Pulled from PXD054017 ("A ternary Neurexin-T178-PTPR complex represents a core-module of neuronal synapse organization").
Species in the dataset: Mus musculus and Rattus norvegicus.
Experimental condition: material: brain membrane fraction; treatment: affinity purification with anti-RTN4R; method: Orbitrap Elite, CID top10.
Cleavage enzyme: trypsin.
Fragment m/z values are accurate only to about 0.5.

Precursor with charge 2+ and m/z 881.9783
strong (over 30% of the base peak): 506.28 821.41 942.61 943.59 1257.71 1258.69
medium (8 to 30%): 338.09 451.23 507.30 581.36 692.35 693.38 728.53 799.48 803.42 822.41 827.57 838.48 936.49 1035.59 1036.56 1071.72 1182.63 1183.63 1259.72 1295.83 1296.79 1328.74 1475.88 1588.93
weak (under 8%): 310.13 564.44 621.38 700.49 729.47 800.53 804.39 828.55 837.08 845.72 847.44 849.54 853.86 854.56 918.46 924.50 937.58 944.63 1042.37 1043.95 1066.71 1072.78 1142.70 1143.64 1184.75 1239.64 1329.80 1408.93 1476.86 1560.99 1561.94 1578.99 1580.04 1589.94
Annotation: 338.09 -> b3-NH3 | 451.23 -> b4-NH3 | 506.28 -> y4 | 507.30 -> y4+i | 564.44 -> b5-NH3 | 581.36 -> b5 | 621.38 -> y5 | 692.35 -> y6 | 693.38 -> y6+i | 700.49 -> a6 | 728.53 -> b6 | 729.47 -> b6+i | 803.42 -> y7-H2O | 821.41 -> y7 | 822.41 -> y7+i | 827.57 -> b7 | 828.55 -> b7+i | 918.46 -> y8-H2O | 924.50 -> b8-H2O | 936.49 -> y8 | 937.58 -> y8+i | 942.61 -> b8 | 943.59 -> b8+i | 1035.59 -> y9 | 1036.56 -> y9+i | 1071.72 -> b9 | 1072.78 -> b9+i | 1142.70 -> b10 | 1182.63 -> y10 | 1183.63 -> y10+i | 1239.64 -> b11-H2O | 1257.71 -> b11 | 1258.69 -> b11+i | 1295.83 -> y11 | 1296.79 -> y11+i | 1328.74 -> b12 | 1329.80 -> b12+i | 1408.93 -> y12 | 1475.88 -> b13 | 1476.86 -> b13+i | 1578.99 -> y14 | 1580.04 -> y14+i | 1588.93 -> b14 | 1589.94 -> b14+i
ID: [Formyl]-RGLLLFVDEADAFLR (85%)
Modified residues: formylation on the N-terminus
Elemental formula: C81H127N21O23
Monoisotopic mass: 1761.9414 Da
Mass error: +0.4 ppm
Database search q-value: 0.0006
Precursor neutral mass: 1761.942 Da
Residues the ladder does not order: G2-L3